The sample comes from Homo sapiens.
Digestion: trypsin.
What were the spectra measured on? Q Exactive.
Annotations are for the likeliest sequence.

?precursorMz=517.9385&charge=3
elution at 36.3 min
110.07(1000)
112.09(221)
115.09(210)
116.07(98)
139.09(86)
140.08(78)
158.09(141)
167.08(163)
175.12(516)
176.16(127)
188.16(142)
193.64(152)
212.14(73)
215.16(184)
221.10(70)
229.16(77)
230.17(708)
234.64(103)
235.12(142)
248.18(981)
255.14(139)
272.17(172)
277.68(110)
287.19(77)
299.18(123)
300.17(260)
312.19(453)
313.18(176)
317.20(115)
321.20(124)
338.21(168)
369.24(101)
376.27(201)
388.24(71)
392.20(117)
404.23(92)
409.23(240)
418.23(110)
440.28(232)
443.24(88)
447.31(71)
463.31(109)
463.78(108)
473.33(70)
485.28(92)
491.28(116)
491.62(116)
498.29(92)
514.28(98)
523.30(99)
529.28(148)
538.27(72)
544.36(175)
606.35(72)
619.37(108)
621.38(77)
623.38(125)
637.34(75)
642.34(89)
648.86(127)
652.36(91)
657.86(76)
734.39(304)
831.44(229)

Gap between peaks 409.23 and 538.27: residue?
Taking the difference yields 129.04, in agreement with glutamate (E), residue mass 129.04.

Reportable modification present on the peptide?
Yes: a TMT 6/10/11-plex tag on the N-terminus and phosphorylation on S4.

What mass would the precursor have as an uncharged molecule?
That works out to 1550.794 Da: (m/z − 1.00728) × 3.

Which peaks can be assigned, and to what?
175.12 y1+, 272.17 y2+, 409.23 y3+, 538.27 y4+, 637.34 y5+, 734.39 y6+, 831.44 y7+, 193.64 b1++, 229.16 b2++, 277.68 b3++, 158.09 y1-NH3+, 255.14 y2-NH3+, 392.20 y3-NH3+, 440.28 b2-NH3+, 623.38 b4-H3PO4+, 312.19 b4-H3PO4++, 523.30 b8-H3PO4++, 485.28 parent-H3PO4+++, 110.07 immonium H, 112.09 immonium R-NH3, 230.17 intact tag

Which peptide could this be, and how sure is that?
[TMT6plex]-RAPS[Phospho]PPVEHPR
P(correct): 99%
Other possibilities: nothing close

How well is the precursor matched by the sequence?
Computed m/z 517.9380, giving +1.0 ppm error.

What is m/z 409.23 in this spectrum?
m/z 409.23 is y3+: the last 3 residues (HPR), charge 1+.

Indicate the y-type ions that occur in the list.
y1, y2, y3, y4, y5, y6 and y7.

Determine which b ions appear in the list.
b1, b2 and b3.